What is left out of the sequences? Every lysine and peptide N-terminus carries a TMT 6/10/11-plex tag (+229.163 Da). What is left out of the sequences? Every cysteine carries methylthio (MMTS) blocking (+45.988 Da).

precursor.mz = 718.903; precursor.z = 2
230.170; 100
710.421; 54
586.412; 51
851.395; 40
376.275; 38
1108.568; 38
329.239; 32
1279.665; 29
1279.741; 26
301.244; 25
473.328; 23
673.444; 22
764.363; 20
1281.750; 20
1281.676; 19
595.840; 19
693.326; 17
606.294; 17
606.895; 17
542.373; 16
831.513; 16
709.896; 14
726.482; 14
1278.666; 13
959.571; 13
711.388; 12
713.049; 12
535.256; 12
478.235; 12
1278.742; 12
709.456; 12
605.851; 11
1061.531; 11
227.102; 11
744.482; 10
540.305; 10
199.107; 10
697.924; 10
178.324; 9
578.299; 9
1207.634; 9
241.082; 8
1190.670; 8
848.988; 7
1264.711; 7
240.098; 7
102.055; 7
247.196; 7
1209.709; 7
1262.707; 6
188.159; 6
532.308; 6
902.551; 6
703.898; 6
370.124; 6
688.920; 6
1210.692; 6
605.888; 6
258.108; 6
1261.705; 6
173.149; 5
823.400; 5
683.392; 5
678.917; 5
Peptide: VCGASASPLK (firm)
Molecular formula: C56[13C]8H111N13[15N]2O17S2
Calculated monoisotopic mass: 1435.7933 Da
Cleavages seen: 8 of 9
From protein: Myomesin 2 (Myom2, Q14BI5)
Order not shown by the fragments: P8-L9
Fragment ions:
whole tag: 230.17
y3: 586.41
b7: 851.40
y1: 376.28
y9: 1108.57
b1: 329.24
a1: 301.24
y4: 673.44
b6: 764.36
b5: 693.33
b4: 606.29
y6: 831.51
parent-H2O++: 709.90
y8: 959.57
b3: 535.26
b2: 478.24
b9: 1061.53
y5: 744.48
a4: 578.30
y7: 902.55
a7: 823.40

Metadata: The analysed material came from Mus musculus. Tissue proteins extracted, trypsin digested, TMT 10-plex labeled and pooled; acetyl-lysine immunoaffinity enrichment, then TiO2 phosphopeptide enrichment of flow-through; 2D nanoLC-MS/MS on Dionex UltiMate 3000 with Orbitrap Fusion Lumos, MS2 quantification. Experimental condition: strain: C57BL/6J; material: quadriceps muscle; extract: TiO2 phosphopeptide enrichment (acetyl-lysine flow-through); sex: female; mixed groups: young, aged, aged + Corylin, pooled reference. Peptides were generated by digestion with trypsin. Tandem mass spectra were obtained on Orbitrap Fusion Lumos.